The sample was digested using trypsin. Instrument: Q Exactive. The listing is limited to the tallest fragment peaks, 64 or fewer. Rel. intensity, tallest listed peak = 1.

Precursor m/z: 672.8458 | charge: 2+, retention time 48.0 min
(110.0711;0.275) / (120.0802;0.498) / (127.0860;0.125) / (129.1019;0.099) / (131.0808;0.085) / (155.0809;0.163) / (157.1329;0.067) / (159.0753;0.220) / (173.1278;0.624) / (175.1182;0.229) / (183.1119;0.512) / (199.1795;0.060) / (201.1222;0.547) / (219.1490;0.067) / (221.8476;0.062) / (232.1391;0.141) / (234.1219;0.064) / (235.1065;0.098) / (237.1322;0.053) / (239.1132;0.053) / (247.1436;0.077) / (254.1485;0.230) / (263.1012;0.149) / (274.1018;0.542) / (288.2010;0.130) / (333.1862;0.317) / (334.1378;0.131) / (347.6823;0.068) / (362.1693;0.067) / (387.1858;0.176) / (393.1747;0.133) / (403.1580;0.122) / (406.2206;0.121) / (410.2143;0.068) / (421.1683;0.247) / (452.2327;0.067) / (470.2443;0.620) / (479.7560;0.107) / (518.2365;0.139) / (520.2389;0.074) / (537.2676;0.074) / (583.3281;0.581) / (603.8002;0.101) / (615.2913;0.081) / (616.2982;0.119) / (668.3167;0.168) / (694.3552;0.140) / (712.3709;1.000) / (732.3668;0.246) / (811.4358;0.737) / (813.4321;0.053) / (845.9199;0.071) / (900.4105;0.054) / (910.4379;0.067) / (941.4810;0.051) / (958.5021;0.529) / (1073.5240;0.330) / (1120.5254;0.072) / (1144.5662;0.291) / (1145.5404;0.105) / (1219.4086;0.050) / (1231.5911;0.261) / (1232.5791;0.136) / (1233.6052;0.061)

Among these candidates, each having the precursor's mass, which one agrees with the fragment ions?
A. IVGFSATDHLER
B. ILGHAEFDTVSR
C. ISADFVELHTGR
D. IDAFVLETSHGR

C

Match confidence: 99%
Annotation:
* 110.07 = immonium H
* 120.08 = immonium F
* 131.08 = int(SA-28)
* 159.08 = int(SA)
* 173.13 = a2
* 175.12 = y1
* 183.11 = b2-18
* 201.12 = b2
* 219.15 = int(FV-28)
* 232.14 = y2
* 235.11 = int(DF-28)
* 239.11 = int(HT)
* 247.14 = int(FV)
* 254.15 = b3-18
* 263.10 = int(DF)
* 274.10 = int(SAD)
* 333.19 = y3
* 334.14 = int(ADF)
* 347.68 = y6-18^2
* 362.17 = int(DFV)
* 387.19 = b4
* 406.22 = y7^2
* 421.17 = int(SADF)
* 452.23 = y4-18
* 470.24 = y4
* 479.76 = y8^2
* 537.27 = y9^2
* 583.33 = y5
* 616.30 = y11^2
* 694.36 = y6-18
* 712.37 = y6
* 811.44 = y7
* 941.48 = y8-17
* 958.50 = y8
* 1073.52 = y9
* 1144.57 = y10
* 1231.59 = y11